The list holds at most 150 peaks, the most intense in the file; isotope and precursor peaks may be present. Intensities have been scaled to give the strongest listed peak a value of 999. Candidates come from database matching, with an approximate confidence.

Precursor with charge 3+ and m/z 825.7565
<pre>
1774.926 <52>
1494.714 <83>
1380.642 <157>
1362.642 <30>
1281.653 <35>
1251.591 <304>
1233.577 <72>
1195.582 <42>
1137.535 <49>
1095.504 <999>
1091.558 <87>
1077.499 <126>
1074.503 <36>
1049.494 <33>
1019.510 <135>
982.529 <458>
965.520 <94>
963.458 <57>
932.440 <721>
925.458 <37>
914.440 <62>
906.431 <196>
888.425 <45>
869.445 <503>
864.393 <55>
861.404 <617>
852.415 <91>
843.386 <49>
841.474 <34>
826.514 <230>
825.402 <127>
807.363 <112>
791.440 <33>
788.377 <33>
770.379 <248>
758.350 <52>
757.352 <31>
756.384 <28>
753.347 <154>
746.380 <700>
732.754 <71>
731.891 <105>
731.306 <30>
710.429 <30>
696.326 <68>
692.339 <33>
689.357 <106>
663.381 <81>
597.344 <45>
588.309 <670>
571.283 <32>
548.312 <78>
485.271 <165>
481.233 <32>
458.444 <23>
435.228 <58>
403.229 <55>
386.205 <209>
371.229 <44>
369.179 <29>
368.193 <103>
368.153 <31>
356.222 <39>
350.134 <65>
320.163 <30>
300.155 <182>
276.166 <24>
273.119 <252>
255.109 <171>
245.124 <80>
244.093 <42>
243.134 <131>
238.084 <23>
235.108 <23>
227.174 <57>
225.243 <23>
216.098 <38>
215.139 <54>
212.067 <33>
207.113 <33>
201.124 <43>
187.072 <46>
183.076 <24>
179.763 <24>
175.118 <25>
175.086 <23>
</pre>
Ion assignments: y1 +R = 175.118, y2 +T = 276.166, y5 +PNT = 588.309, y6 +T = 689.357, y7 +G = 746.380, y8 +D = 861.404, y9 +A = 932.440, y10 +Y = 1095.504, y12 +GV = 1251.591, y13 +E = 1380.642, b2 +(+57.02)-NT = 273.119, b3 +L = 386.205, b4 +V = 485.271, b8 = 770.379, b9 +V = 869.445, b10 +I = 982.529, y5-NH3 = 571.283, y8-H2O = 843.386, y10-H2O = 1077.499, y12-H2O = 1233.577, b2-H2O = 255.109, b3-H2O = 368.193, b3-NH3 = 369.179, b7-NH3 = 696.326, b8-NH3 = 753.347, b9-NH3 = 852.415, a2 = 245.124, int EG = 187.072, int YA-CO = 207.113, int TL = 215.139, int NT = 216.098, int IL = 227.174, int YA = 235.108, int LE = 243.134, int ADG = 244.093, int LEG = 300.155, int YAD = 350.134
Sequences that fit:
1. (+57.02)-NTLVNGGGVILEGVYADGTPNTTR [0.65]
Neutral mass: 2474.248 Da

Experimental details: Source species: Flavobacterium johnsoniae. Conditions of this sample: strain: CJ1827 (streptomycin-resistant derivative of ATCC 17061); material: cell lysate; medium: Casitone Yeast Extract (CYE); extract: anti-GFP co-immunoprecipitation after DSSO cross-linking. Protease used: trypsin. For these measurements the instrument was Q Exactive Plus. Fragment peaks have been charge-reduced to 1+ wherever their charge could be determined.